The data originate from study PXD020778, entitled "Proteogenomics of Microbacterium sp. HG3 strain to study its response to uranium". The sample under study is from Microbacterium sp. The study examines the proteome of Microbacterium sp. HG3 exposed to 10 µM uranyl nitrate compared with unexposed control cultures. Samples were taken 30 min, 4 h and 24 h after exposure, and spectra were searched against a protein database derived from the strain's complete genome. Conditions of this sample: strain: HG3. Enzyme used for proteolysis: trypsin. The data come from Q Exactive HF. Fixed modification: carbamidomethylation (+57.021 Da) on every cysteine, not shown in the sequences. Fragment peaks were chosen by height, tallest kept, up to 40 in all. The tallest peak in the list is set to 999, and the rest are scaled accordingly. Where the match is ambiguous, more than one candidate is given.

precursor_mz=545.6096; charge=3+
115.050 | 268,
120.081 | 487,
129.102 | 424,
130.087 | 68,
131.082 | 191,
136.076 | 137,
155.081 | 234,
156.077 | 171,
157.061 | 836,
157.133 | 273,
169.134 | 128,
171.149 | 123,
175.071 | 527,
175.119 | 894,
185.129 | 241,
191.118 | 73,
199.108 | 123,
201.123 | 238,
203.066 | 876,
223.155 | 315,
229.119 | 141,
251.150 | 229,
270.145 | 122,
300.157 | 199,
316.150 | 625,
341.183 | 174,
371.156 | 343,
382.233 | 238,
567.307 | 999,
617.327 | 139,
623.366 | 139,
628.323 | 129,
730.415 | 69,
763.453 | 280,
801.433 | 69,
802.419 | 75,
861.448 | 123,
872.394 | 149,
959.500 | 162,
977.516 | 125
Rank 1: SDLADPGTDGYVLRR
Reliability: probable
Not ruled out: none in contention
Modified residues: none
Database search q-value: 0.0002
Precursor neutral mass: 1633.807 Da
Order not fixed by the main ion series: S1-D2, A4-D5, P6-D9, G10-R14
Interpreted peaks:
136.076	immonium Y
155.081	int. PG
157.133	int. LA-CO
175.071	a2
175.119	y1
185.129	int. LA
201.123	int. DL-CO
203.066	b2
229.119	int. DL
300.157	int. DLA
316.150	b3
371.156	int. DPGT
382.233	y6²⁺
567.307	y10²⁺
763.453	y6